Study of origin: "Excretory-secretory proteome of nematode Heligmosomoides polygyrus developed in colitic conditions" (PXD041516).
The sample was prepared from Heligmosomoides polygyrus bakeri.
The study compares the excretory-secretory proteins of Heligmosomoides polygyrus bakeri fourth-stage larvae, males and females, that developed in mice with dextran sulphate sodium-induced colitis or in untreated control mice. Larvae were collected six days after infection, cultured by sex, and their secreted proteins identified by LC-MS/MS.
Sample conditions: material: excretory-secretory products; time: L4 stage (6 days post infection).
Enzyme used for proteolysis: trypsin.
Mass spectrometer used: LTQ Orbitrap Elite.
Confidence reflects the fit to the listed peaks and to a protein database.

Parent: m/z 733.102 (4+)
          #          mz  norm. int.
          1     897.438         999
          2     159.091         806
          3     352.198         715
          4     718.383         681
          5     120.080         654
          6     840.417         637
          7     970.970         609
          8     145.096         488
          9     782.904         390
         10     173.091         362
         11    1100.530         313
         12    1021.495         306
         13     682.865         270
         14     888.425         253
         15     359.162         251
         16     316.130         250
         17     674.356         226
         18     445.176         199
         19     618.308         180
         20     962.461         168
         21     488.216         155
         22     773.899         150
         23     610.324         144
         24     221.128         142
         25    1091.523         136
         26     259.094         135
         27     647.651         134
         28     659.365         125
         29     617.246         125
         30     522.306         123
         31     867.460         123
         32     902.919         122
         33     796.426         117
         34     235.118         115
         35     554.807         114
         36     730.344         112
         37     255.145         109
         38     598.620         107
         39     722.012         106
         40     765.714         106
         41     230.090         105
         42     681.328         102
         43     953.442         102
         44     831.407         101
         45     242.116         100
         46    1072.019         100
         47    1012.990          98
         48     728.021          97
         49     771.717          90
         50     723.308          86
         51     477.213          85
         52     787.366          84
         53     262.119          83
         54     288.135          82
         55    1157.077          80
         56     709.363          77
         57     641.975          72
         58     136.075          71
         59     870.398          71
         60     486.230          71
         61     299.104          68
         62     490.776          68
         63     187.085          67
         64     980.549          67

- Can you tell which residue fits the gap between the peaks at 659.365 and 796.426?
  The distance between the peaks is 137.061, which fits the residue mass of histidine (H), 137.059.

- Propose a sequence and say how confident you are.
  TAWEQ[Deamidated]LGTTFNDEAQQQLAHHGLPHV (0.95)

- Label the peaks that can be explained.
  immonium F = 120.08, a2 = 145.10, immonium W = 159.09, b2 = 173.09, internal PH = 235.12, y2 = 255.15, internal EQ[Deamidated] = 259.09, internal FN = 262.12, internal WE-CO = 288.14, internal WE = 316.13, y3 = 352.20, internal WEQ[Deamidated] = 445.18, b4 = 488.22, y9^2 = 490.78, y5 = 522.31, y10^2 = 554.81, y16^3 = 598.62, y11-NH3^2 = 610.32, y17^3 = 647.65, y6 = 659.37, y12-NH3^2 = 674.36, y18^3 = 681.33, y12^2 = 682.87, y13^2 = 718.38, b6 = 730.34, y21^3 = 771.72, y14-H2O^2 = 773.90, y14^2 = 782.90, b7 = 787.37, y7 = 796.43, y15-H2O^2 = 831.41, y15^2 = 840.42, y8 = 867.46, b8-H2O = 870.40, y16^2 = 897.44, y17-NH3^2 = 962.46, y17^2 = 970.97, y9 = 980.55, y18-NH3^2 = 1012.99, y18^2 = 1021.50, y19^2 = 1072.02, y20-H2O^2 = 1091.52, y20^2 = 1100.53, y21^2 = 1157.08

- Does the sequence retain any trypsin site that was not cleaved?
  Missed sites: 0.